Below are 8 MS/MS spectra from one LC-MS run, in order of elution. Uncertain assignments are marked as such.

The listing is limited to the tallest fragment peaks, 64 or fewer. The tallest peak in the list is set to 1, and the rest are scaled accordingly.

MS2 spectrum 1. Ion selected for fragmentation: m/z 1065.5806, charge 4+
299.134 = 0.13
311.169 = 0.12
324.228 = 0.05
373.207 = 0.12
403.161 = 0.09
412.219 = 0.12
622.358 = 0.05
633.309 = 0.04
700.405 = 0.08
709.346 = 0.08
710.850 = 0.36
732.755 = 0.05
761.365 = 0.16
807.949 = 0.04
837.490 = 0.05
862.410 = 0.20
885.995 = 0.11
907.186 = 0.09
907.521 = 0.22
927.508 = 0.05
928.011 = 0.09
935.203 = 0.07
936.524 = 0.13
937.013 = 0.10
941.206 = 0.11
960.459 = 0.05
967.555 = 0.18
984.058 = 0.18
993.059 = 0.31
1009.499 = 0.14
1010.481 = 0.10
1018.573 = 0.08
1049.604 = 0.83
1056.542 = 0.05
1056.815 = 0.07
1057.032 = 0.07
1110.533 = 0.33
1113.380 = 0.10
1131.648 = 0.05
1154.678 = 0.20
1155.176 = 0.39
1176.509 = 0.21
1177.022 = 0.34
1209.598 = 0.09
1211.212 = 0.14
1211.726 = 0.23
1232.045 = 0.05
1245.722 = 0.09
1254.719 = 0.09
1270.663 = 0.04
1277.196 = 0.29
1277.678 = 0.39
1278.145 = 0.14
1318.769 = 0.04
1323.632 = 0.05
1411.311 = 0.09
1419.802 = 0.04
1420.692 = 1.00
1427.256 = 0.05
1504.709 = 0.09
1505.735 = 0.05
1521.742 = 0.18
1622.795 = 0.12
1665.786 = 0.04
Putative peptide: GLDVNNIKIPVIGGHSGVTILPLLSQTTPNVTFTQDELEK at M+1
How sure: 90%
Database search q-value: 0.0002; Protein match: Malate dehydrogenase (NEMVEDRAFT_v1g248519, A7T1J0)
Peak annotations:
633.309 → y5
761.365 → y6
862.410 → y7
1110.533 → y9
1209.598 → y10
1323.632 → y11
1420.692 → y12
710.850 → y12(2+)
1521.742 → y13
1622.795 → y14
967.555 → b9
807.949 → b16(2+)
885.995 → b18(2+)
936.524 → b19(2+)
993.059 → b20(2+)
1049.604 → b21(2+)
1154.678 → b23(2+)
1211.212 → b24(2+)
1254.719 → b25(2+)
1318.769 → b26(2+)
1419.802 → b28(2+)
1504.709 → y13-17
709.346 → b7-17
927.508 → b19-18(2+)
928.011 → b19-17(2+)
984.058 → b20-18(2+)
1245.722 → b25-18(2+)
311.169 → internal-PNV
324.228 → internal-ILP
412.219 → internal-TPNV
1155.176 → b23(2+) 13C

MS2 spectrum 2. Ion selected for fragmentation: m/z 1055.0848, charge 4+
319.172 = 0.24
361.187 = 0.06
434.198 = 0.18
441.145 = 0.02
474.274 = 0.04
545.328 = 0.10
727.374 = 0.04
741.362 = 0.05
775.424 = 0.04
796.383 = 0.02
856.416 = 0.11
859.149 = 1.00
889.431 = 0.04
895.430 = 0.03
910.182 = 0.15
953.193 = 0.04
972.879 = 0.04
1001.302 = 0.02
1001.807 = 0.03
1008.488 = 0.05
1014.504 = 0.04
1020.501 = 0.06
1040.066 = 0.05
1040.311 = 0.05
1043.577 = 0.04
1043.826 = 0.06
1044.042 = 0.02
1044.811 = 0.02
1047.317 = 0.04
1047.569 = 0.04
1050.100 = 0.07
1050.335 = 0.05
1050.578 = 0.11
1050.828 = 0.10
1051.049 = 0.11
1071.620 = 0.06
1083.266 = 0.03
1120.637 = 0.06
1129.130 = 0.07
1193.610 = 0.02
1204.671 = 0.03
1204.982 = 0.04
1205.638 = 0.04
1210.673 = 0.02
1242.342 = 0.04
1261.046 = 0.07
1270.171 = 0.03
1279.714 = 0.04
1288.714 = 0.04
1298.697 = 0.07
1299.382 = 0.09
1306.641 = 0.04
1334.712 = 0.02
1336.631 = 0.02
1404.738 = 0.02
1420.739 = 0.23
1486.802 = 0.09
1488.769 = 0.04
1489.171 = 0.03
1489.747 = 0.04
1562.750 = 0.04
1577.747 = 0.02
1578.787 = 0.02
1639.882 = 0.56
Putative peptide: NVFIIGATNRPDIIDPAILRPGRLDQLIYIPLPDDGSR at M+3
How sure: 55%
Not ruled out: NVFIIGATNRPDIIDPAILRPGRLDQ[+0.9840]LIYIPLPDDGSR at M+2 (confidence 5%)
Peak annotations (best match):
319.172 → y3
434.198 → y4
856.416 → y8
1486.802 → y13
859.149 → y23(3+)
972.879 → y26(3+)
1043.577 → y28(3+)
361.187 → b3
474.274 → b4
1298.697 → b12
1639.882 → b15
910.182 → b25(3+)
1261.046 → b34(3+)
1299.382 → b35(3+)
741.362 → y7-18
1279.714 → y23-17(2+)

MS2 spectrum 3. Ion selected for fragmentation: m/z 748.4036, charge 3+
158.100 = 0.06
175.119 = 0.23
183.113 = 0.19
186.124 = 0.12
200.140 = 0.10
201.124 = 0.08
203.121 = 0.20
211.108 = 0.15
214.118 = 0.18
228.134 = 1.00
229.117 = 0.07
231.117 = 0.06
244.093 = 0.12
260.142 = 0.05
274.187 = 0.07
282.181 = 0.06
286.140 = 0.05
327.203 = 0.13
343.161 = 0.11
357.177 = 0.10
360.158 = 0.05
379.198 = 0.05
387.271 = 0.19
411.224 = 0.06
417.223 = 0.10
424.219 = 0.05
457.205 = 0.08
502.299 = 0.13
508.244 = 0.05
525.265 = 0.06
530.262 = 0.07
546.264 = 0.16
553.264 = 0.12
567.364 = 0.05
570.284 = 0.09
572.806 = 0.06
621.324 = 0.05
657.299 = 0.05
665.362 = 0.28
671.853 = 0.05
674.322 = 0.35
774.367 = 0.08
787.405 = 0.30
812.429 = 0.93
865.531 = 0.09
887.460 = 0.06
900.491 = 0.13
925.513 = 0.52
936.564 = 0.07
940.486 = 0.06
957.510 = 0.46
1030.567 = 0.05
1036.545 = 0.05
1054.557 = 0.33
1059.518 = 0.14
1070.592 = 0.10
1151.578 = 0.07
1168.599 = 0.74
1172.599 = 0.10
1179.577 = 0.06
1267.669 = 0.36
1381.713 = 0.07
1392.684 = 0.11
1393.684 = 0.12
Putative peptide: SMDKQALLDGLLGLLQENQR at M+1
How sure: 99%
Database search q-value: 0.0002; Protein match: Transport and Golgi organization protein 2 homolog (NEMVEDRAFT_v1g243974, A7SAI6)
Peak annotations:
175.119 → y1
417.223 → y3
546.264 → y4
674.322 → y5
787.405 → y6
900.491 → y7
957.510 → y8
1070.592 → y9
887.460 → b8
1059.518 → b10
530.262 → b10(2+)
1172.599 → b11
671.853 → b13(2+)
657.299 → y5-17
940.486 → y8-17
1267.669 → b12-18
286.140 → internal-LDG

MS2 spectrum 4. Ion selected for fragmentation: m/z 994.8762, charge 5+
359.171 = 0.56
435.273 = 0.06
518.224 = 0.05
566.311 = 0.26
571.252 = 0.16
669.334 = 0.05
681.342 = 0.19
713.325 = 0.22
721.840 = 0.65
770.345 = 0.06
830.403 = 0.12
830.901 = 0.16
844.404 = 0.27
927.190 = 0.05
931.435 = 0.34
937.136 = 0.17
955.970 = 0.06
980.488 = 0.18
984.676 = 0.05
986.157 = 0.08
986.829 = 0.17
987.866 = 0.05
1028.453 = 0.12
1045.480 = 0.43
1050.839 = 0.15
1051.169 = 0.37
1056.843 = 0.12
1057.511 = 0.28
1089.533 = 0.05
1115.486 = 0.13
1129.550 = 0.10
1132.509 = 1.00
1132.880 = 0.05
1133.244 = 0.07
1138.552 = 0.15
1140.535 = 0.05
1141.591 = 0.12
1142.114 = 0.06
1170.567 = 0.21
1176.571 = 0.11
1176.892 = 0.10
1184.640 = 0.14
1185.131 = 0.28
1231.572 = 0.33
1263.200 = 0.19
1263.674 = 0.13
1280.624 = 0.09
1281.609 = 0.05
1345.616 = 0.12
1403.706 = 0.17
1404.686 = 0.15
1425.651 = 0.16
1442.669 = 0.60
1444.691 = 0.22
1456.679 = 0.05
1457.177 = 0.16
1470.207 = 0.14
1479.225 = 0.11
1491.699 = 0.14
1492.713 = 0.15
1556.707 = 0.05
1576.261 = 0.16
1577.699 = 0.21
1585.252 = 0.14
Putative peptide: QKYDTDFFILDKYPLC[+57.0215]IRPFYTMPDPFNPNVSNSYDMFIR at M+2
How sure: 85%
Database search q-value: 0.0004; Protein match: Aspartate--tRNA ligase, cytoplasmic (NEMVEDRAFT_v1g205625, A7S265)
Peak annotations:
435.273 → y3
566.311 → y4
681.342 → y5
844.404 → y6
931.435 → y7
1132.509 → y9
1231.572 → y10
1345.616 → y11
1442.669 → y12
721.840 → y12(2+)
1556.707 → y13
1045.480 → b8
986.157 → b23(3+)
1056.843 → b25(3+)
1115.486 → y9-17
1425.651 → y12-17
713.325 → y12-17(2+)
770.345 → y13-17(2+)
518.224 → b4-17
1028.453 → b8-17
1140.535 → b9-18
830.403 → b13-18(2+)
830.901 → b13-17(2+)
1404.686 → b22-17(2+)
1470.207 → b23-17(2+)
1576.261 → b25-17(2+)
359.171 → internal-PFN
571.252 → internal-PDPFN
669.334 → internal-PFNPNV

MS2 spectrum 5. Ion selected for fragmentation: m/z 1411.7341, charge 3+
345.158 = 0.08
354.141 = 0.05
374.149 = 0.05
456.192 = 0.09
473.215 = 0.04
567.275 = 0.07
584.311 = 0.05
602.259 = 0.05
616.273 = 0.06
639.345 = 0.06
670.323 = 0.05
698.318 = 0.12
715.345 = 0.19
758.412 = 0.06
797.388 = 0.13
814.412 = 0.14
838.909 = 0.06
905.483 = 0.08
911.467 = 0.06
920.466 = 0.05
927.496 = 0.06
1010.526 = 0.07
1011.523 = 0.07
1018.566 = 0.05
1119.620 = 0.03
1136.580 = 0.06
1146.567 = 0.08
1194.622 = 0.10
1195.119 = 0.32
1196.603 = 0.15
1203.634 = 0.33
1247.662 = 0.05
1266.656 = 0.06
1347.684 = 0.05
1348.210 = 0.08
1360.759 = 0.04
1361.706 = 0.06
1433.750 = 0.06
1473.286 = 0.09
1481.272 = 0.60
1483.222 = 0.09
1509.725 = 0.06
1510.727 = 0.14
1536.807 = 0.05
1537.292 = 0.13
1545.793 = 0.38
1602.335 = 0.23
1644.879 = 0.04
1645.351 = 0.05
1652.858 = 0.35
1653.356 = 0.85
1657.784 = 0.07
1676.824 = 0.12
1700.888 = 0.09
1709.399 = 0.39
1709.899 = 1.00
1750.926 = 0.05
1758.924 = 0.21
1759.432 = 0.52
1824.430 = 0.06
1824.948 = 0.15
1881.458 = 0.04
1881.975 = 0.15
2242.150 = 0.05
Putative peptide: VLEQNMVLTIEPGIYFIRPVLEPAFTNPEISHFFNR at M+2
How sure: 90%
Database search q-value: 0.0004; Protein match: Xaa-Pro dipeptidase (NEMVEDRAFT_v1g236342, A7RHF5)
Peak annotations:
920.466 → y7
1146.567 → y9
1676.824 → y14
838.909 → y14(2+)
1347.684 → y22(2+)
1481.272 → y25(2+)
1545.793 → y26(2+)
1602.335 → y27(2+)
1652.858 → y28(2+)
1709.399 → y29(2+)
1758.924 → y30(2+)
1824.430 → y31(2+)
1881.458 → y32(2+)
584.311 → b5
715.345 → b6
814.412 → b7
927.496 → b8
1700.888 → b15
1824.948 → b32(2+)
1536.807 → y26-18(2+)
1537.292 → y26-17(2+)
567.275 → b5-17
698.318 → b6-17
797.388 → b7-17
1010.526 → b9-18
1011.523 → b9-17
345.158 → internal-NMV
374.149 → internal-QNM
473.215 → internal-QNMV
1653.356 → y28(2+) 13C
1709.899 → y29(2+) 13C
1759.432 → y30(2+) 13C
1881.975 → y32(2+) 13C

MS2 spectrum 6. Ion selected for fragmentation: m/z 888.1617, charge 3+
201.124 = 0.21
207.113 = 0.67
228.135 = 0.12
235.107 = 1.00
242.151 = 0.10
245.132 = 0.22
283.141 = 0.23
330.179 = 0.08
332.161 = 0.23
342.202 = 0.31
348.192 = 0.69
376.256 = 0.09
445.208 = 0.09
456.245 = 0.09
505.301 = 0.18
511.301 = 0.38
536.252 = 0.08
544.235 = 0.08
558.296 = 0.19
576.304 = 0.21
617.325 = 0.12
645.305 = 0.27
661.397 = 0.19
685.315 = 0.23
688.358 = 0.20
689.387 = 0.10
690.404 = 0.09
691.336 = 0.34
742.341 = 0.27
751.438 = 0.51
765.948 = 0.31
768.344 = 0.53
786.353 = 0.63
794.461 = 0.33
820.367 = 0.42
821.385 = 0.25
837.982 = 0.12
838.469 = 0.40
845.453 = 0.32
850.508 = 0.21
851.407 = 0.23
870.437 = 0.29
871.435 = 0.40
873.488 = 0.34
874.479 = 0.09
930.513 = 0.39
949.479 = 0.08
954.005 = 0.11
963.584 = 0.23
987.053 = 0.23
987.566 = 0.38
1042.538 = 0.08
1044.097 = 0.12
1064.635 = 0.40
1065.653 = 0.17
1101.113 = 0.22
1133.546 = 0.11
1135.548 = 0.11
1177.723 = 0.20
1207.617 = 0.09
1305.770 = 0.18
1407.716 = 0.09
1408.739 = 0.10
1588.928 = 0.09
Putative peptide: SFLLDLLNASGPQQLTLVFVETKK at M+1
How sure: 85%
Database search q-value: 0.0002
Peak annotations:
376.256 → y3
505.301 → y4
751.438 → y6
850.508 → y7
963.584 → y8
1064.635 → y9
1177.723 → y10
1305.770 → y11
765.948 → y13(2+)
794.461 → y14(2+)
837.982 → y15(2+)
873.488 → y16(2+)
930.513 → y17(2+)
987.053 → y18(2+)
1101.113 → y20(2+)
235.107 → b2
348.192 → b3
576.304 → b5
689.387 → b6
987.566 → b9
330.179 → b3-18
558.296 → b5-18
207.113 → a2
661.397 → a6
228.135 → internal-LN
242.151 → internal-QL
283.141 → internal-GPQ
342.202 → internal-LLD
456.245 → internal-DLLN

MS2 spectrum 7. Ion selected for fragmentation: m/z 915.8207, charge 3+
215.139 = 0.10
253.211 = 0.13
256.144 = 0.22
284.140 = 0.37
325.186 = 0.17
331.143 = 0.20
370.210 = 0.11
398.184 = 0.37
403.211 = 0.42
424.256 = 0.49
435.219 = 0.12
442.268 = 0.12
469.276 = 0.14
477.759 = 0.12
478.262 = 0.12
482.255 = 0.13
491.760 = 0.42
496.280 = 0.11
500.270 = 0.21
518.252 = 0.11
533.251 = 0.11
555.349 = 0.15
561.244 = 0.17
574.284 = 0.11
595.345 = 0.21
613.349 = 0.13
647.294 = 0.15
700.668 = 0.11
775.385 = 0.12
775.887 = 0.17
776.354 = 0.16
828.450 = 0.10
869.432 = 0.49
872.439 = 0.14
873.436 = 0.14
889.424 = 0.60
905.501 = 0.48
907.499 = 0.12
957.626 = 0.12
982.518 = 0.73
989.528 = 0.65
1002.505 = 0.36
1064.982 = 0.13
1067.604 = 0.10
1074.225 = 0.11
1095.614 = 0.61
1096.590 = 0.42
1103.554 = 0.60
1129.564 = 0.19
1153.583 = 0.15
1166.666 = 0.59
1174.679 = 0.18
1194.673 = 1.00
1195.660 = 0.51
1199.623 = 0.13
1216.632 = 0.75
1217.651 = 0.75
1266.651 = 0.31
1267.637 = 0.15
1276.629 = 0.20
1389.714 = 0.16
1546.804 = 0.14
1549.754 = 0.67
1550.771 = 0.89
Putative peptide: REPIGVC[+57.0215]GLIVPWNYPLMMLAWK at M+2
How sure: 75%
Peak annotations:
989.528 → y8
1266.651 → y10
1549.754 → y12
775.385 → y12(2+)
496.280 → b4
869.432 → b8
435.219 → b8(2+)
982.518 → b9
491.760 → b9(2+)
1095.614 → b10
1194.673 → b11
1067.604 → a10
1166.666 → a11
331.143 → internal-C[+57.0215]GL
398.184 → internal-PWN
561.244 → internal-PWNY
775.887 → y12(2+) 13C
1550.771 → y12 13C

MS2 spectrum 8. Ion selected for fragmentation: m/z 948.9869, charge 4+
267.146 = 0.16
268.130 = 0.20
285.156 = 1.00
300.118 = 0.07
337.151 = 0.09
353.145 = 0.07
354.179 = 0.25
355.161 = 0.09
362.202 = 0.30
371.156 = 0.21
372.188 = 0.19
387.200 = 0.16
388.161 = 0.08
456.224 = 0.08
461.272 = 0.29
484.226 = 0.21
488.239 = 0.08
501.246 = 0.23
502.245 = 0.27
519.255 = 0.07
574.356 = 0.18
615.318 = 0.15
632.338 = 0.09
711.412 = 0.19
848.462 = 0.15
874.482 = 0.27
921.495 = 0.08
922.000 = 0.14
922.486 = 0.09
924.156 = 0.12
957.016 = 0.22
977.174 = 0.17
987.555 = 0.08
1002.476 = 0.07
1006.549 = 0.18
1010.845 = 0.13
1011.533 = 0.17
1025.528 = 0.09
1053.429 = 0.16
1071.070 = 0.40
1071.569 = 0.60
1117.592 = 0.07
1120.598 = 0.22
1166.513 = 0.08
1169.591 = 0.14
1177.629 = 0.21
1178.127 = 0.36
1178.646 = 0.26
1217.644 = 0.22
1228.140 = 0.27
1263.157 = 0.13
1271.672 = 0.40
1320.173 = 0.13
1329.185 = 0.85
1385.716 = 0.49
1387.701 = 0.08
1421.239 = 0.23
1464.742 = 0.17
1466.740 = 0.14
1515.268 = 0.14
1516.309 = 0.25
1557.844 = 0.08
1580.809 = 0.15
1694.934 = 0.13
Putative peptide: NGLSFIETSALDSTNVEVAFHNILTEIYHIVSQK at M+3
How sure: 99%
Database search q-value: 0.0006; Protein match: Ras-related protein Rab-11A (NEMVEDRAFT_v1g193205, A7ST02)
Peak annotations:
362.202 → y3
461.272 → y4
574.356 → y5
711.412 → y6
874.482 → y7
987.555 → y8
1217.644 → y10
1557.844 → y13
1694.934 → y14
921.495 → y15(2+)
957.016 → y16(2+)
1006.549 → y17(2+)
1071.070 → y18(2+)
1120.598 → y19(2+)
1177.629 → y20(2+)
1228.140 → y21(2+)
1271.672 → y22(2+)
1329.185 → y23(2+)
1385.716 → y24(2+)
924.156 → y24(3+)
1421.239 → y25(2+)
1464.742 → y26(2+)
1515.268 → y27(2+)
285.156 → b3
372.188 → b4
519.255 → b5
632.338 → b6
1263.157 → y22-17(2+)
1320.173 → y23-18(2+)
267.146 → b3-18
268.130 → b3-17
354.179 → b4-18
355.161 → b4-17
501.246 → b5-18
615.318 → b6-17
1002.476 → b10-18
922.000 → y15(2+) 13C
1071.569 → y18(2+) 13C
1178.127 → y20(2+) 13C

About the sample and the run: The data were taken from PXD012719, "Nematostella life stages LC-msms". The sample was sourced from Nematostella vectensis. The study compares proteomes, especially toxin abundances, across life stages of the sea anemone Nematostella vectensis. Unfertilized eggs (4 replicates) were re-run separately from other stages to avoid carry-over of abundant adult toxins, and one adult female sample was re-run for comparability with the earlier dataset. The peptides result from digestion with trypsin. Recorded with HCD fragmentation (instrument: Q Exactive).